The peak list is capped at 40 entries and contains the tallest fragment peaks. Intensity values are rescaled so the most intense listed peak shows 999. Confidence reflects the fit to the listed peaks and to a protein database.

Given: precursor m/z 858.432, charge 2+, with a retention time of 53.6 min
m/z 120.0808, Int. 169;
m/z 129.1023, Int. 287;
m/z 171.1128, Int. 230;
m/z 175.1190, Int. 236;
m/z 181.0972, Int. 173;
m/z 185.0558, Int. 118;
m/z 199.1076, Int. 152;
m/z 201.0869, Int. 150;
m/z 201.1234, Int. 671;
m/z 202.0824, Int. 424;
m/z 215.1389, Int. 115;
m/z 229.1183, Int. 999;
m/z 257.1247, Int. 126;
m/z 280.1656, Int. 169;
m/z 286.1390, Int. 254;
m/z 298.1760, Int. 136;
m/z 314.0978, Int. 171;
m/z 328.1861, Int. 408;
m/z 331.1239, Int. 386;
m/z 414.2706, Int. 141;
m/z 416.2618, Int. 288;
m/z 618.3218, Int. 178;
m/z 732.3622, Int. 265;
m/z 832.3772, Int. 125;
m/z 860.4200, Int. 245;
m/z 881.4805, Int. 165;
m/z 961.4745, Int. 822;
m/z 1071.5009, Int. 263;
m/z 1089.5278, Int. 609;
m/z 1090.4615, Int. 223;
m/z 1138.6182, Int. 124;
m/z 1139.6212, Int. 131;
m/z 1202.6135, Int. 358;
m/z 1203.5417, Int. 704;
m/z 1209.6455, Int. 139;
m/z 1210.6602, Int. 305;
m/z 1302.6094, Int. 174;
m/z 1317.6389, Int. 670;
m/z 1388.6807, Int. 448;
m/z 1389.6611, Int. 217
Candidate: DLVADLQTQNSDLQR
Probability: 99%
Modifications: none
Chemical formula: C70H118N22O28
Theoretical neutral mass: 1714.8486 Da
Matched intensity: 59%
Bond coverage: 11 of 14
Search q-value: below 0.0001
Taxon: Schistosoma mansoni
Peaks accounted for: internal VA (171.1128), y(1) (175.1190), a(2) (201.1234), internal NS (202.0824), b(2) (229.1183), internal VAD (286.1390), b(3) (328.1861), y(3) (416.2618), y(5) (618.3218), y(6) (732.3622), y(7) (860.4200), y(8) (961.4745), y(9) (1089.5278), y(10) (1202.6135), y(11) (1317.6389), y(12) (1388.6807)
Further peaks fit a co-eluting peptide: ITPTVIEEIDDENAR (2+), giving b(2) (215.1389), y(7) (832.3772), y(9) (1090.4615), y(10) (1203.5417), y(11) (1302.6094)

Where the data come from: The specimen is from Schistosoma mansoni. Sample details: material: esophageal fragment; time: adult, 45 days after mouse infection. Digestion protease: trypsin.